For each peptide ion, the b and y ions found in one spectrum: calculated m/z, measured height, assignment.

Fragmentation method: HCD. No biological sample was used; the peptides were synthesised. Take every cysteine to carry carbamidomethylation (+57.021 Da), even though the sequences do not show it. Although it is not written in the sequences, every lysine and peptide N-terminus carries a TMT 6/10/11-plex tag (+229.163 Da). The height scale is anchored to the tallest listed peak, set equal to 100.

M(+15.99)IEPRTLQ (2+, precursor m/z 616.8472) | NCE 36
    147.076 [4.00] "y1"
    260.160 [1.00] "y2"
    377.206 [5.00] "b1"
    436.747 [2.00] "b5²⁺"
    490.290 [3.00] "b2"
    543.813 [1.00] "b7²⁺"
    614.362 [100.00] "y5"
    619.332 [18.01] "b3"
    743.405 [5.00] "y6"
    856.489 [14.00] "y7"

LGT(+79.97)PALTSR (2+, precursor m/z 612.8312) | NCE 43
    175.119 [75.98] "y1"
    262.151 [18.01] "y2"
    343.254 [47.00] "b1"
    363.199 [14.00] "y3"
    400.276 [32.01] "b2"
    476.283 [13.00] "y4"
    547.320 [7.00] "y5"
    644.373 [100.00] "y6"
    749.380 [6.00] "b5"

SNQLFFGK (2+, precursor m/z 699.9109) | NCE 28
    317.202 [37.99] "b1"
    376.276 [20.00] "y1"
    431.245 [24.00] "b2"
    433.297 [64.99] "y2"
    559.304 [62.99] "b3"
    580.366 [81.98] "y3"
    672.388 [85.01] "b4"
    727.434 [100.00] "y4"
    819.456 [48.00] "b5"
    840.518 [32.01] "y5"
    966.525 [24.00] "b6"
    968.577 [9.00] "y6"
    1023.546 [9.00] "b7"
    1082.620 [10.00] "y7"

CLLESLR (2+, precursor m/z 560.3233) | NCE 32
    175.119 [100.00] "y1"
    288.203 [9.00] "y2"
    309.184 [2.00] "y5²⁺"
    375.235 [72.02] "y3"
    390.201 [30.00] "b1"
    503.285 [31.01] "b2"
    504.278 [13.00] "y4"
    616.369 [35.01] "b3"
    617.362 [24.00] "y5"
    730.446 [24.00] "y6"
    745.412 [81.98] "b4"
    832.444 [54.98] "b5"
    945.528 [18.99] "b6"